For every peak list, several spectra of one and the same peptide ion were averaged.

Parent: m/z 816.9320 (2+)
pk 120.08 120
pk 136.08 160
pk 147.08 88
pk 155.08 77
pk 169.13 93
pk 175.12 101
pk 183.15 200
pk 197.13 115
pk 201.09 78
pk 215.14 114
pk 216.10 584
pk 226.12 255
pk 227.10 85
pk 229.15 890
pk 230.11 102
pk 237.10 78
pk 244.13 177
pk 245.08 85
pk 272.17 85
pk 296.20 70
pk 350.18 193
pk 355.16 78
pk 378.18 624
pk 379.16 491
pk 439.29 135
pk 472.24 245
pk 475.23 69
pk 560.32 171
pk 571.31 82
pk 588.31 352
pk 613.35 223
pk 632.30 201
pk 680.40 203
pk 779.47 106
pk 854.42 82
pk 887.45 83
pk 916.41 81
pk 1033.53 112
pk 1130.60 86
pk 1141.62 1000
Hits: {"TNYLPGFNIPMLPR": 0.90}
PTMs: none
Elemental formula: C76H117N19O19S
Monoisotopic mass: 1631.8494 Da
Bonds covered: 6 of 13
From protein: Exoribonuclease 2 (rnb, P30850)
Stretches of unproven order: T1-N2, P5-I9, P10-L12
Assignments: y1+ = 175.12, y2+ = 272.17, y5+ = 613.35, y10+ = 1141.62, y10++ = 571.31, b2+ = 216.10, b3+ = 379.16, F immonium = 120.08, Y immonium = 136.08

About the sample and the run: The sample material stems from Escherichia coli. Fragmentation technique: HCD.